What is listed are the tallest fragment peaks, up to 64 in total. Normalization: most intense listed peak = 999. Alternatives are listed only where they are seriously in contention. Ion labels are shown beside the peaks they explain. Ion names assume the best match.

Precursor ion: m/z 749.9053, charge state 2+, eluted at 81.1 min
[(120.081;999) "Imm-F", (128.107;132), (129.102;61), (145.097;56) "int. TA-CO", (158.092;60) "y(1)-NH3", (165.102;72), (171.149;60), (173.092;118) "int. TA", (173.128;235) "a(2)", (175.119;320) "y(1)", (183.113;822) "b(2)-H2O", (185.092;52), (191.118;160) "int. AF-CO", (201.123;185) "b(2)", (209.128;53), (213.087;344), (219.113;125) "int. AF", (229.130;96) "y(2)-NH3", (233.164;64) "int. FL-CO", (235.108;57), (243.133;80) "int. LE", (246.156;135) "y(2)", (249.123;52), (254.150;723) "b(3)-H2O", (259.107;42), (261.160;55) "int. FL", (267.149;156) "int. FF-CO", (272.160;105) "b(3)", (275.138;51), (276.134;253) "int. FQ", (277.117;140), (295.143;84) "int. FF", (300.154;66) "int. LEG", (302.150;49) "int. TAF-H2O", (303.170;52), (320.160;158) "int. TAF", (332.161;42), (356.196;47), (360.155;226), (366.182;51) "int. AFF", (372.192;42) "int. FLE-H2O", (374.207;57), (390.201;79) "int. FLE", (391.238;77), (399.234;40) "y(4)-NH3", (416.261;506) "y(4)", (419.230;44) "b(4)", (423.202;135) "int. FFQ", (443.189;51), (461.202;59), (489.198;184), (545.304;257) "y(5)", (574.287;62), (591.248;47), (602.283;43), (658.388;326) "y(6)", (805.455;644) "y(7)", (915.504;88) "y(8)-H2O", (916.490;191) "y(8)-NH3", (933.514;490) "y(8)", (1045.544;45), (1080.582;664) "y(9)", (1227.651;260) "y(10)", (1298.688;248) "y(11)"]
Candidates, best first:
  VTAFFQFLEGIAR (0.99)
Modifications: none; Precursor mass error: -1.3 ppm; Explained intensity: 81%; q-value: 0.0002; Protein match: Methyl-accepting chemotaxis protein (TDE_1009, Q73NZ1); Order not shown by the fragments: V1-T2, G10-I11

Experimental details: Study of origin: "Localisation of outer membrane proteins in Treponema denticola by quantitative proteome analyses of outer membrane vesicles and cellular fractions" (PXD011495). The sample was prepared from Treponema denticola ATCC 35405. Sample conditions: strain: ATCC 35405. Proteolysis: trypsin. The mass spectrometer was Q Exactive.